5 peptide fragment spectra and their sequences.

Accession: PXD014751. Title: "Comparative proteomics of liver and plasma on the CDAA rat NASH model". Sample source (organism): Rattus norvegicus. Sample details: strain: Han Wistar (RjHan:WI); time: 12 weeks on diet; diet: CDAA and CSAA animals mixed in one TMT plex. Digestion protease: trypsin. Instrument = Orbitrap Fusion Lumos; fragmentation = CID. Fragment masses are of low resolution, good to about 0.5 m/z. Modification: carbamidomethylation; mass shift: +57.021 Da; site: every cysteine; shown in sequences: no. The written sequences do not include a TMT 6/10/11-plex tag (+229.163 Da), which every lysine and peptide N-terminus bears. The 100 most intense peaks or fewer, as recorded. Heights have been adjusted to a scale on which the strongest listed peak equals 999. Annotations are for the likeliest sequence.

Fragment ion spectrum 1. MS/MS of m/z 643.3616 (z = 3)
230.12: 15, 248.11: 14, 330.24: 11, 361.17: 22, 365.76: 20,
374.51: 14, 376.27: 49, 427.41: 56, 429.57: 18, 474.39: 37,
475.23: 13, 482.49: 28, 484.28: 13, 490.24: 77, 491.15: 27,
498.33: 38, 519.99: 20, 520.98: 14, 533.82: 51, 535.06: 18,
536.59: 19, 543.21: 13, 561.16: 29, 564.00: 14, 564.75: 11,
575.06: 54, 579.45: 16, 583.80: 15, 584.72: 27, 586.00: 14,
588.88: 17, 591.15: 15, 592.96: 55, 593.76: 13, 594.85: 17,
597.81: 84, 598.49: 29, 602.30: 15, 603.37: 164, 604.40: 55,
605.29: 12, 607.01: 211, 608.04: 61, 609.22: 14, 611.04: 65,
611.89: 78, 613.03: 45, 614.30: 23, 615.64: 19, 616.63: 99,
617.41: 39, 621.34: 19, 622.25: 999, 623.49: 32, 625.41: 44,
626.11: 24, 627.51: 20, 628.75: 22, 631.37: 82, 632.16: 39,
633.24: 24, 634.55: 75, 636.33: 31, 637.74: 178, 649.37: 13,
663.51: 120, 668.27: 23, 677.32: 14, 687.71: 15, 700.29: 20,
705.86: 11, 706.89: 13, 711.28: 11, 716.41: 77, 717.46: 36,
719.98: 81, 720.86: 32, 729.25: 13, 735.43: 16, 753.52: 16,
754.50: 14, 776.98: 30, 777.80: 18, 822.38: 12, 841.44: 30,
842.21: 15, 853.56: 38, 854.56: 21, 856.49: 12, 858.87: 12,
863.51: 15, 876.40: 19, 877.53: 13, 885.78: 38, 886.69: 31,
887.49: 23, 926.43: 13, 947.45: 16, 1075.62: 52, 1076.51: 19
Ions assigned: 376.27 [y1], 490.24 [y2], 603.37 [y3], 716.41 [y4], 853.56 [y5], 1075.62 [b9], 607.01 [b10++], 663.51 [b11++], 719.98 [b12++], 597.81 [b10-H2O++], 637.74 [precursor-H2O+++], 491.15 [y2 isotope], 604.40 [y3 isotope], 717.46 [y4 isotope], 854.56 [y5 isotope], 1076.51 [b9 isotope]
Proposed peptide: AGM[Oxidation]ATAQAQHLLNK
Confidence in the match: very strong, 99%
Could also be: none in contention
Elemental formula: C77[13C]8H144N22[15N]2O24S
Calculated mass: 1927.0715 Da
Matched intensity: 29%
Bonds covered: 5 of 13

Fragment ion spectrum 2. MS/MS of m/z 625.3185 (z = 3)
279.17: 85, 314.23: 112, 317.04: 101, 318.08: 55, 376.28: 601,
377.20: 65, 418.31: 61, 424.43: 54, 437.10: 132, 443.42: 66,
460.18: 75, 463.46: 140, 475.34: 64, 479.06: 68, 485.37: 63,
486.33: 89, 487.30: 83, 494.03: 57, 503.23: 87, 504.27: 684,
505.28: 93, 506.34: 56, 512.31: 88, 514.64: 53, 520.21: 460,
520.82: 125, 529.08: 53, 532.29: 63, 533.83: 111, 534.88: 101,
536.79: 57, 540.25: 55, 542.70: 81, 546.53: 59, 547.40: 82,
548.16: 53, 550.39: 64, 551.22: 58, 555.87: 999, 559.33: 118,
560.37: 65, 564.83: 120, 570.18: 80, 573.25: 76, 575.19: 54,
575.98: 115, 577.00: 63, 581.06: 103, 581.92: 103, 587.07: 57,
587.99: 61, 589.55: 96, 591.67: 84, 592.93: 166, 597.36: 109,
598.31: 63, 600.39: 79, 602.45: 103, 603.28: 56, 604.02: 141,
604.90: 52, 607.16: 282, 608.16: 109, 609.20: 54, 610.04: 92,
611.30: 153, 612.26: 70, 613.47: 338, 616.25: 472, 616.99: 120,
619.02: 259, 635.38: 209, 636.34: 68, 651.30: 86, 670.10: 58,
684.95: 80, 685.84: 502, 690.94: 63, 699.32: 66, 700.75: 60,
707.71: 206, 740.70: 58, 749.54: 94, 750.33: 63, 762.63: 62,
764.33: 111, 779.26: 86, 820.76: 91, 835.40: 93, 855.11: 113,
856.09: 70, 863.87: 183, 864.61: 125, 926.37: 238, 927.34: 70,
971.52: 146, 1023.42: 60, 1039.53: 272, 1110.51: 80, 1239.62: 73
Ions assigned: 376.28 [y1], 504.27 [y2], 635.38 [y3], 764.33 [y4], 835.40 [y5], 418.31 [y5++], 779.26 [b5], 926.37 [b6], 1039.53 [b7], 520.21 [b7++], 1110.51 [b8], 555.87 [b8++], 1239.62 [b9], 685.84 [b10++], 486.33 [y2-H2O], 611.30 [b9-H2O++], 377.20 [y1 isotope], 505.28 [y2 isotope], 636.34 [y3 isotope], 927.34 [b6 isotope]
Proposed peptide: DM[Oxidation]TDAFLAEMQK
Confidence in the match: very strong, 99%
Could also be: none in contention
Elemental formula: C75[13C]8H134N16[15N]2O26S2
Calculated mass: 1872.9367 Da
Matched intensity: 39%
Bonds covered: 7 of 11

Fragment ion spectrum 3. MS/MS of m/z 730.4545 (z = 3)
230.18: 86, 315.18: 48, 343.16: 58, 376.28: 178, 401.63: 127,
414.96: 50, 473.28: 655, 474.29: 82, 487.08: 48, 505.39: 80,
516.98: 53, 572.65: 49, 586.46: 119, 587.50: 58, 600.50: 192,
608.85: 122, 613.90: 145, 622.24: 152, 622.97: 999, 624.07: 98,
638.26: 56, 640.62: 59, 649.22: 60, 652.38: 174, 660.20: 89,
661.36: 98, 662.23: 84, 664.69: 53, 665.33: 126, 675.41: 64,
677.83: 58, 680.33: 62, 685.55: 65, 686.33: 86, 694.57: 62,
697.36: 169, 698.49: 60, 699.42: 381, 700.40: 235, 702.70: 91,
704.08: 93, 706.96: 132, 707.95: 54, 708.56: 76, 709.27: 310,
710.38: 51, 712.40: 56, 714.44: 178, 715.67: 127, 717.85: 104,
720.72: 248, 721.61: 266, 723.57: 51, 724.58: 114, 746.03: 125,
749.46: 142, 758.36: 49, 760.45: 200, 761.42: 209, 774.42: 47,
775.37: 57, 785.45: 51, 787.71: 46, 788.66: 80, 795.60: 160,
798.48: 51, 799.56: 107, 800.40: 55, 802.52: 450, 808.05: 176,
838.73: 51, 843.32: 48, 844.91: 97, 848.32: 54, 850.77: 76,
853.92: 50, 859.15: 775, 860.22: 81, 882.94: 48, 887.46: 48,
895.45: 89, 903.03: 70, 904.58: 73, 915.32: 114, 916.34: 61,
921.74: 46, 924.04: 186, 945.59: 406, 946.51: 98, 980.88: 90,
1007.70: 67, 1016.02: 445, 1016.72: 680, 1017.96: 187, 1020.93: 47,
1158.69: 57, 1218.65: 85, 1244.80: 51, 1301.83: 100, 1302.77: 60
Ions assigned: 376.28 [y1], 473.28 [y2], 586.46 [y3], 749.46 [y4], 945.59 [y6], 652.38 [y7++], 702.70 [y8++], 746.03 [y9++], 795.60 [y10++], 924.04 [y12++], 343.16 [b1], 600.50 [b3], 699.42 [b4], 887.46 [b6], 1244.80 [b7], 622.97 [b7++], 802.52 [b10++], 859.15 [b11++], 613.90 [b7-H2O++], 315.18 [a1], 724.58 [precursor-H2O+++], 474.29 [y2 isotope], 587.50 [y3 isotope], 946.51 [y6 isotope]
Proposed peptide: LQEVSTKPVYIPK
Confidence in the match: very strong, 99%
Could also be: none in contention
Elemental formula: C94[13C]12H176N19[15N]3O26
Calculated mass: 2188.3440 Da
Matched intensity: 42%
Bonds covered: 10 of 12

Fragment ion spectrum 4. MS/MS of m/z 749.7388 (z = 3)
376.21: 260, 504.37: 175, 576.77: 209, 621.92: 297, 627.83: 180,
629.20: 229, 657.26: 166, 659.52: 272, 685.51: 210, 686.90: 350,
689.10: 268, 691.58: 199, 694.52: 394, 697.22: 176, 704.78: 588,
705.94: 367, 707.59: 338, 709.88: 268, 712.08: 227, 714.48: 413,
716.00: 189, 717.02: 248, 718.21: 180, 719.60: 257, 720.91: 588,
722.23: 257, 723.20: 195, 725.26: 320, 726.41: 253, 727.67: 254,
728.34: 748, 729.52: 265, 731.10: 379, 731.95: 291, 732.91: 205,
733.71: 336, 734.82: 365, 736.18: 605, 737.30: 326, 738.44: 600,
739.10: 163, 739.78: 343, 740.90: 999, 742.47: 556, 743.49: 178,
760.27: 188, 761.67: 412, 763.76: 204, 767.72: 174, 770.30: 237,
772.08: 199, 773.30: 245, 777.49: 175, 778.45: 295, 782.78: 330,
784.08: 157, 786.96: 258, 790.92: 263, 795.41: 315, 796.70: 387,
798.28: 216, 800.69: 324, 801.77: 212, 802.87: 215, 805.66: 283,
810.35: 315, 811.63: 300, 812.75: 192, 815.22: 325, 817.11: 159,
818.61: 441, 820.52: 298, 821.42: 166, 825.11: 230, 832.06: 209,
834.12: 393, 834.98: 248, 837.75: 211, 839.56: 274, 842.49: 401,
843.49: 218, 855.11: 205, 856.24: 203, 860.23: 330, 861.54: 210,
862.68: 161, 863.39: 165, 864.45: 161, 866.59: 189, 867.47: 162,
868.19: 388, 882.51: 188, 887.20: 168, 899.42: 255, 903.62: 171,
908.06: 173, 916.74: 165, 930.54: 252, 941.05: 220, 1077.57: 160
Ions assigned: 629.20 [y5], 742.47 [y6], 930.54 [y8], 1077.57 [y9], 817.11 [y15++], 899.42 [b7], 659.52 [b11++], 810.35 [b14++]
Proposed peptide: LGNTQGVISAFSTIMSVHR
Confidence in the match: strong, 90%
Could also be: none in contention
Elemental formula: C95[13C]4H164N27[15N]O29S
Calculated mass: 2246.2044 Da
Matched intensity: 8%
Bonds covered: 6 of 18

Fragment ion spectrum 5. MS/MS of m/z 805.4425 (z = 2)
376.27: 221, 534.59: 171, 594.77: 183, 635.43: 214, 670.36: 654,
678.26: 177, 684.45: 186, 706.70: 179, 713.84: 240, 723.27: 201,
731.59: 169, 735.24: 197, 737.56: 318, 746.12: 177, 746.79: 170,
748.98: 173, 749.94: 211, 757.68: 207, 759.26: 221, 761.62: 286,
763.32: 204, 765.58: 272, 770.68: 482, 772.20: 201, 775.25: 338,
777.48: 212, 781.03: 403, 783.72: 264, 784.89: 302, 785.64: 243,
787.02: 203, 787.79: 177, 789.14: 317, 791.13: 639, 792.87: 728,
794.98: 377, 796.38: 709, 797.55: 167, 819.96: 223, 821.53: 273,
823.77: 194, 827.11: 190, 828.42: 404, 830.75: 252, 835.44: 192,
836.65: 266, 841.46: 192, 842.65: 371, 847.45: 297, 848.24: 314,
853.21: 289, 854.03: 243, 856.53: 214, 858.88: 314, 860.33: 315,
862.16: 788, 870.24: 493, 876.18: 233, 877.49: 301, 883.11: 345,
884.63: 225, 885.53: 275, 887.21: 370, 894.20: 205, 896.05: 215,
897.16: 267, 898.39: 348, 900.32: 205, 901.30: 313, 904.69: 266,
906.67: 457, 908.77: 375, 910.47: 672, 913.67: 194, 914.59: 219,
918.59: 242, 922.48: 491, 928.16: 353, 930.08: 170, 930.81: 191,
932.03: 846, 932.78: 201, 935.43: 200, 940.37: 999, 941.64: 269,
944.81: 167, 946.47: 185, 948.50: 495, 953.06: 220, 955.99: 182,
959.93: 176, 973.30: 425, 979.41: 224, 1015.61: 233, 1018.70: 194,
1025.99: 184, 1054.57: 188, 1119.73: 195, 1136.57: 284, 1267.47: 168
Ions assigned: 376.27 [y1], 670.36 [y3], 1136.57 [y7], 1267.47 [y8], 678.26 [b4], 940.37 [b6], 796.38 [precursor-H2O++]
Proposed peptide: LMGFFDFFK
Confidence in the match: strong, 90%
Could also be: none in contention
Elemental formula: C75[13C]8H118N12[15N]2O16S
Calculated mass: 1608.8780 Da
Matched intensity: 11%
Bonds covered: 5 of 8